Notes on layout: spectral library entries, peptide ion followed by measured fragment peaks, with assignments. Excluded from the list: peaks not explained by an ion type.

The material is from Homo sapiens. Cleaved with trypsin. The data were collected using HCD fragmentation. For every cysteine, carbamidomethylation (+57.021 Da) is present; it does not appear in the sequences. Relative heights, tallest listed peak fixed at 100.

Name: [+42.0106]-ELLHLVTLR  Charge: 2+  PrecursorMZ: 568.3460
110.072 33 imm H
144.065 2 a1+
158.092 3 y1-NH3+
172.060 8 b1+
173.129 1 internal-VT-CO
175.119 18 y1+
201.123 1 internal-VT
215.139 1 internal-TL
223.155 10 internal-LH-CO
251.150 21 internal-LH
257.149 4 a2+
271.177 1 y2-NH3+
285.144 60 b2+
288.203 4 y2+
350.219 2 internal-HLV
364.233 5 internal-LLH
369.734 62 y6++
372.223 2 y3-NH3+
389.251 16 y3+
398.228 6 b3+
426.277 15 y7++
471.287 1 y4-NH3+
482.818 7 y8++
488.318 42 y4+
507.294 4 a4+
535.288 18 b4+
559.341 3 p-H2O++
601.403 85 y5+
620.376 1 a5+
648.370 6 b5+
721.439 4 y6-NH3+
738.462 100 y6+
747.442 4 b6+
830.478 3 b7-H2O+
848.479 2 b7+
851.546 24 y7+
964.629 5 y8+
Reliability: secure, 99%